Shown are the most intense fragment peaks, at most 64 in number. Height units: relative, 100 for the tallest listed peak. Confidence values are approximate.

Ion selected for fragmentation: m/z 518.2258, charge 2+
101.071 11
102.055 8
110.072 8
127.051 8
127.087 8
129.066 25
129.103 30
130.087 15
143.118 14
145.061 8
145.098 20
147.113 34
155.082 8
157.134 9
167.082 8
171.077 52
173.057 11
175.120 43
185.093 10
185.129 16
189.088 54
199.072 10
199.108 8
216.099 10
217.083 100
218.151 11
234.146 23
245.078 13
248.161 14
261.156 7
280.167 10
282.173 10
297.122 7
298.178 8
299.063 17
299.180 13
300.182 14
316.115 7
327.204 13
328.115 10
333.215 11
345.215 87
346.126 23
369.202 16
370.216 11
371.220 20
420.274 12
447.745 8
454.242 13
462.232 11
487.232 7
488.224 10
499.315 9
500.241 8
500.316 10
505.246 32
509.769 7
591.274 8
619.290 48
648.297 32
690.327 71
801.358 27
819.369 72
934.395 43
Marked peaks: 147.113 -> y1 +K, 248.161 -> y2 +T, 345.215 -> y3 +P, 505.246 -> y4 +C[Carbamidomethyl], 619.290 -> y5 +N, 690.327 -> y6 +A, 819.369 -> y7 +E, 934.395 -> y8 +D, 217.083 -> b2 +TD, 346.126 -> b3 +E, 129.103 -> y1-H2O, 130.087 -> y1-NH3, 327.204 -> y3-H2O, 487.232 -> y4-H2O, 488.224 -> y4-NH3, 801.358 -> y7-H2O, 199.072 -> b2-H2O, 328.115 -> b3-H2O, 189.088 -> a2, 199.108 -> internal PT, 245.078 -> internal DE, 316.115 -> internal DEA, 102.055 -> E immonium
Candidate sequences:
1. TDEANC[Carbamidomethyl]PTK (confidence 0.99)
Calculated mass: 1034.4339 Da
Error: +3.1 ppm
Bond coverage: 8 of 8
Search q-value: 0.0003
Taxon: Homo sapiens

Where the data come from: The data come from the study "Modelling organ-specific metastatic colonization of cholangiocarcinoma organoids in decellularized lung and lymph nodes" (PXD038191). The sample was taken from Homo sapiens. Peptides were produced with trypsin as the protease. Mass spectrometer: Orbitrap Fusion Lumos. Fragmentation method: HCD.